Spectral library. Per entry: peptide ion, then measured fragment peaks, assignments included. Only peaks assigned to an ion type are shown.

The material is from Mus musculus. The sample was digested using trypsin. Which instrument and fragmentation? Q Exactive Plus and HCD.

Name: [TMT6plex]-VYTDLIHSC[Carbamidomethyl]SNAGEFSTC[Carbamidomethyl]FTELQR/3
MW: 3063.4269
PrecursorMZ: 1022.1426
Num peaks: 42
110.071 100 imm. H
120.081 18 imm. F
133.043 5 imm. C(cam)
136.075 11 imm. Y
158.092 4 y1-NH3
175.118 24 y1
225.097 13 internal-HS
230.170 57 tag ion
242.149 5 internal-LQ
248.069 6 internal-SC[Carbamidomethyl]
286.151 4 y2-NH3
301.243 9 a1
303.177 5 y2
329.238 19 b1
416.260 11 y3
492.300 6 b2
536.304 14 b7++
545.304 6 y4
570.815 5 b8-H2O++
579.821 12 b8++
593.349 4 b3
646.347 6 y5
650.830 6 b9-H2O++
659.834 5 b9++
708.374 74 b4
751.365 6 b11-H2O++
760.371 8 b11++
760.874 8 b11++ isotope
793.415 5 y6
795.890 6 b12++
796.391 7 b12++ isotope
821.458 59 b5
906.548 5 a6
934.541 48 b6
953.447 6 y7
1054.493 6 y8
1071.599 6 b7
1141.525 13 y9
1288.599 8 y10
1417.639 4 y11
1474.655 13 y12
1545.694 5 y13
How sure: 0.99

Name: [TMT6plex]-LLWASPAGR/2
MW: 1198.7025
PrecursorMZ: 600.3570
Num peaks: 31
112.087 5 imm. R-NH3
141.102 8 internal-PA-CO
158.092 14 y1-NH3
159.091 7 imm. W
169.097 9 internal-PA
175.118 37 y1
185.091 4 internal-SP
215.113 6 y2-NH3
226.118 6 internal-PAG
230.169 100 tag ion
232.140 5 y2
256.128 4 internal-ASP
286.150 3 y3-NH3
300.169 4 internal-LW
315.258 26 a1
343.253 47 b1
383.202 18 y4-NH3
400.229 11 y4
428.341 5 a2
456.337 31 b2
470.233 5 y5-NH3
487.260 8 y5
558.298 11 y6
591.351 3 prec-H2O++
614.420 4 a3
642.414 14 b3
713.451 16 b4
744.375 20 y7
782.473 6 b5-H2O
800.484 15 b5
857.459 25 y8
How sure: 0.99

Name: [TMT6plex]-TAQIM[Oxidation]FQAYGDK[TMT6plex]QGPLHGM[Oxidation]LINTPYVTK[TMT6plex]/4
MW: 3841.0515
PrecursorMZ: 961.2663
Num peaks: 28
110.071 35 imm. H
120.081 13 imm. F
136.075 13 imm. Y
195.087 6 internal-HG
230.169 50 tag ion
233.128 15 internal-PY-CO
261.123 16 internal-PY
276.134 7 internal-FQ
331.217 10 b1
376.274 33 y1
402.253 11 b2
418.756 8 y5++
477.322 58 y2
530.312 29 b3
576.390 35 y3
615.401 13 a4
643.396 26 b4
726.432 12 b5-CH4SO
739.452 17 y4
787.747 6 b17+++
790.429 13 b5
806.754 8 b18+++
807.089 17 b18+++ isotope
836.505 100 y5
937.557 16 y6
1034.578 8 y7-NH3
1051.595 24 y7
1164.677 8 y8
How sure: 0.99

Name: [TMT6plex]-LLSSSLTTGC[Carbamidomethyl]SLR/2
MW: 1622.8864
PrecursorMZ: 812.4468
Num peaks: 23
133.043 4 imm. C(cam)
158.091 13 y1-NH3
175.118 34 y1
230.169 100 tag ion
271.175 3 y2-NH3
288.202 4 y2
315.258 27 a1
343.252 46 b1
347.166 3 y6++
456.336 14 b2
543.369 10 b3
575.261 3 y5-NH3
592.283 9 y5
630.400 8 b4
717.431 14 b5
803.436 4 prec-H2O++
830.514 4 b6
907.460 4 y8
931.561 4 b7
994.499 4 y9
1081.525 8 y10
1168.556 16 y11
1281.642 19 y12
How sure: 0.99